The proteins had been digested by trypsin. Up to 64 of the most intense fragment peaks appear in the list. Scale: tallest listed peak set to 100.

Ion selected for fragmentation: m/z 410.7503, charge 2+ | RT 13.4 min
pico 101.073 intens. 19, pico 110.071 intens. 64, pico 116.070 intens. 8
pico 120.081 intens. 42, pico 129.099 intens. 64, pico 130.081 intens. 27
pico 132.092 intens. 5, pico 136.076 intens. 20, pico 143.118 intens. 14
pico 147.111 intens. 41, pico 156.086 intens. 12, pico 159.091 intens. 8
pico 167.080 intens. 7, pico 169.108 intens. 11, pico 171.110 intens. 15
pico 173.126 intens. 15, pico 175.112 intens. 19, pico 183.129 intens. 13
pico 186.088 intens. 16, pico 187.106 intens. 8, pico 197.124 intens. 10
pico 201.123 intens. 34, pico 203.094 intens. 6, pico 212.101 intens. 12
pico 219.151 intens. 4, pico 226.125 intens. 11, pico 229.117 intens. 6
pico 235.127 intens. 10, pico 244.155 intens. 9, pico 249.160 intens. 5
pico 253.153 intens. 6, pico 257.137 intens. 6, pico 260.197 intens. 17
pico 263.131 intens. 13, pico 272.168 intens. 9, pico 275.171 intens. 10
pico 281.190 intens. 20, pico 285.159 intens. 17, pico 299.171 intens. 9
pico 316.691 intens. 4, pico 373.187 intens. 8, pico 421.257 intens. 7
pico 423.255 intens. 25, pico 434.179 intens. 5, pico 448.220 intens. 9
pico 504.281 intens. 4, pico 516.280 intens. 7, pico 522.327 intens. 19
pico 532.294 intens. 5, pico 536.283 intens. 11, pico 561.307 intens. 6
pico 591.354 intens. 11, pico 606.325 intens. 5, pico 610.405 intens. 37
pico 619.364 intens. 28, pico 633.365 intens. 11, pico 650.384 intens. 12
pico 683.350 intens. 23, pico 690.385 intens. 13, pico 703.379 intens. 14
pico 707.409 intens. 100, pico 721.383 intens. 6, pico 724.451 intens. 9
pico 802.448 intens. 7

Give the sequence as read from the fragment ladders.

Precursor at m/z 410.7503 and 2+, hence neutral mass 819.486 Da.

y series, C-terminal residue first, counted from water plus a proton (19.018):
y1 147.111: +128.093 = K
y2 260.197: +113.086 = L/I
y3 423.255: +163.058 = Y
y4 522.327: +99.072 = V
y5 650.384: +128.057 = Q
y6 707.409: +57.025 = G
Taking the last y ion from MH+ leaves 113.08 = L/I

b ions in order from the N-terminus, measured from a proton (1.007):
b2 171.110: +170.103 = a gap, perhaps A + V, or G + L/I
b3 299.171: +128.061 = Q
b5 561.307: +262.136 = a gap, perhaps V + Y
How far from the last b ion to MH+ minus water? 241.18 = a gap, perhaps K + L/I

matched_peptide = LGQVYLK; calculated_mass = 819.485 Da. The steps do not tell L from I, so the letters chosen there are not shown by the ladders.

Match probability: 99%
Explained peaks: 136.076 -> imm. Y | 143.118 -> a2 | 147.111 -> y1 | 171.110 -> b2 | 253.153 -> y4-NH3++ | 260.197 -> y2 | 299.171 -> b3 | 423.255 -> y3 | 448.220 -> internal GQVY | 504.281 -> internal QVYL | 522.327 -> y4 | 561.307 -> b5 | 633.365 -> y5-NH3 | 650.384 -> y5 | 690.385 -> y6-NH3 | 707.409 -> y6